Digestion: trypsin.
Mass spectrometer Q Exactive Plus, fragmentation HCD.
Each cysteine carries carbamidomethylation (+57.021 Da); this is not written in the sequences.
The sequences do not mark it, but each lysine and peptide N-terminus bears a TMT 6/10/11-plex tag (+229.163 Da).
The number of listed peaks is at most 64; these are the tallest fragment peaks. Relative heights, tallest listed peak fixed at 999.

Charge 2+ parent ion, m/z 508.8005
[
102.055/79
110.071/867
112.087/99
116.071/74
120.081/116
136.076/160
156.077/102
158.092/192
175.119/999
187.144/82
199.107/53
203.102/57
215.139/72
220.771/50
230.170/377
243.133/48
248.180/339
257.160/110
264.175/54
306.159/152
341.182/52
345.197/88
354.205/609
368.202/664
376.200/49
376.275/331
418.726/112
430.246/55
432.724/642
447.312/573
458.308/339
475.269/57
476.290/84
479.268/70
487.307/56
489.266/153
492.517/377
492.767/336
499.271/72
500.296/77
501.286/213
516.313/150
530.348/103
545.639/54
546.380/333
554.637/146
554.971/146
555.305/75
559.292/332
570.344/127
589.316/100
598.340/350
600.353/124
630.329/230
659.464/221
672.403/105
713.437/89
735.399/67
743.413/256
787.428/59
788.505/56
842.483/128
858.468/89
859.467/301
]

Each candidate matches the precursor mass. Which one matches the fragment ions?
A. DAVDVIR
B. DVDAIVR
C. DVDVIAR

B, i.e. DVDAIVR. Match counts for b and y ions: 5 for A, 8 for B and 6 for C.

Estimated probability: 95%
Peak identities:
112.09 immonium R-NH3
158.09 y1-NH3
175.12 y1
230.17 cleaved tag
257.16 y2-NH3
345.20 b1
458.31 y4
559.29 b3
630.33 b4
672.40 y6
743.41 b5
842.48 b6